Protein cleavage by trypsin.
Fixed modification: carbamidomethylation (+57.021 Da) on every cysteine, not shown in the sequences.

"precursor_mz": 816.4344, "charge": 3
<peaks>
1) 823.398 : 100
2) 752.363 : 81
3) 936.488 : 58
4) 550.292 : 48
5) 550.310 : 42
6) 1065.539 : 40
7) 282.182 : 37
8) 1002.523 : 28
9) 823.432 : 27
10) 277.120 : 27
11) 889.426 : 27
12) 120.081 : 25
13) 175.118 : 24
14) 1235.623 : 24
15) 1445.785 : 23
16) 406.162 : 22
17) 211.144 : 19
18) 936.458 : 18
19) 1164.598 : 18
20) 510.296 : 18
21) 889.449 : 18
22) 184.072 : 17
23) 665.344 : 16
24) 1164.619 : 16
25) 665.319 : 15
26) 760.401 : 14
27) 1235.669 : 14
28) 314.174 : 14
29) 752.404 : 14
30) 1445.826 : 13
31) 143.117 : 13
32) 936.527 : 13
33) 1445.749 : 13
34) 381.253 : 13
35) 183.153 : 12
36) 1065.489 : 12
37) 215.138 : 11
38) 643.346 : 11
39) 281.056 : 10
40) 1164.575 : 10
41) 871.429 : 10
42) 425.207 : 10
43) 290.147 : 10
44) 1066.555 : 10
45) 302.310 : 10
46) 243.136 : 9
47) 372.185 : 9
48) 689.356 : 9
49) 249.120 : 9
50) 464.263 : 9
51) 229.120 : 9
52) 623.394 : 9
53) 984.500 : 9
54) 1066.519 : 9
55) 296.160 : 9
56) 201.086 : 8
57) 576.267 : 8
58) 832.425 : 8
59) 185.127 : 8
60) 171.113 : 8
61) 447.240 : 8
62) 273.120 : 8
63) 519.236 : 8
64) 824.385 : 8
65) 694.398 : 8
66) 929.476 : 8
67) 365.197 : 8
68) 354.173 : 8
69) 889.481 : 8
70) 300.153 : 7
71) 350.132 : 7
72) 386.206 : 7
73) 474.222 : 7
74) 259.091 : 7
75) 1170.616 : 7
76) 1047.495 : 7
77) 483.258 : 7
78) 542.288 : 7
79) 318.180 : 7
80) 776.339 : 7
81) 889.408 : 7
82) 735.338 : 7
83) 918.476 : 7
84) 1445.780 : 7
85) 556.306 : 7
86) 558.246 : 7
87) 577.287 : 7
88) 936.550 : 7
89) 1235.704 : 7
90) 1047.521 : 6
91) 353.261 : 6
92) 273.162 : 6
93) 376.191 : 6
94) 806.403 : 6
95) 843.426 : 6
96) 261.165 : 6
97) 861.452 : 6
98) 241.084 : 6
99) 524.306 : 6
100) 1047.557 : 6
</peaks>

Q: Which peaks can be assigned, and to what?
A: y1 +R (175.118), y2 +D (290.147), y4 +FL (550.292), y5 +D (665.319), y6 +S (752.363), y7 +A (823.398), y8 +L (936.488), y9 +E (1065.539), y10 +V (1164.598), y11 +A (1235.623), y13 +PI (1445.749), y17^2 (936.527), b2 +GI (171.113), b3 +F (318.180), b5 +EE (576.267), b6 +L (689.356), b7 +A (760.401), b8 +E (889.426), b9 +I (1002.523), y2-17 (273.120), y3-17 (386.206), y6-17 (735.338), y8-18 (918.476), y9-18 (1047.521), b5-18 (558.246), b8-18 (871.429), b9-18 (984.500), a2 (143.117), int(LA) (185.127), int(AE) (201.086), int(IP) (211.144), int(EL-28) (215.138), int(VE) (229.120), int(EL) (243.136), int(FE) (277.120), int(PIA) (282.182), int(ELA-18) (296.160), int(ELA) (314.174), int(DFL) (376.191), int(PIAV) (381.253), int(FEE) (406.162), int(PIAVE) (510.296), imm(F) (120.081)

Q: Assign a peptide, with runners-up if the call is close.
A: GIFEELAEIPIAVELASDFLDR (confidence 0.99)